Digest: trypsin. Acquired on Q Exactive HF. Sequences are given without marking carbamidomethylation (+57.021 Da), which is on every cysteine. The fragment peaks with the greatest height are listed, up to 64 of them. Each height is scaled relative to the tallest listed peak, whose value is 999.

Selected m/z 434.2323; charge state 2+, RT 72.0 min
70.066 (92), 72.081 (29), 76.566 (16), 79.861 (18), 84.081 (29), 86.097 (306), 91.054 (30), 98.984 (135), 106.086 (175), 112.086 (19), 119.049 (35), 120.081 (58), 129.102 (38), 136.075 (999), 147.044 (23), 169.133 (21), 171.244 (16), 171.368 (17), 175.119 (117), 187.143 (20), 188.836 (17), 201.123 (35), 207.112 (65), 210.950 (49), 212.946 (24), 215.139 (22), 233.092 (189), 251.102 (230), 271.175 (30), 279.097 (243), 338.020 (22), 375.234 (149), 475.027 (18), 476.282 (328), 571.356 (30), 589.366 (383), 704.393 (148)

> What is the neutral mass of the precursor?
The m/z less the proton mass (1.00728), all multiplied by 2, is 866.450 Da.

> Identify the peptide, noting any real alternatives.
YDLTSLR
Probability correct: 99%

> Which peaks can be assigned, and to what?
86.10 -> immonium L/I, 112.09 -> immonium R-NH3, 136.08 -> immonium Y, 175.12 -> y1, 187.14 -> internal LT-CO, 201.12 -> internal SL, 215.14 -> internal LT, 251.10 -> a2, 271.18 -> y2-NH3, 279.10 -> b2, 375.23 -> y3, 476.28 -> y4, 571.36 -> y5-H2O, 589.37 -> y5, 704.39 -> y6

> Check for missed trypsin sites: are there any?
Count: 0.

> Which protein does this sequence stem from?
acetate--CoA ligase (BATR1942_12650, A0ABM5M020), residues 321 to 327.

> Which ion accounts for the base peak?
At m/z 136.075 the ion is immonium Y, which denotes the immonium ion of tyrosine.

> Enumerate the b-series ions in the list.
b2.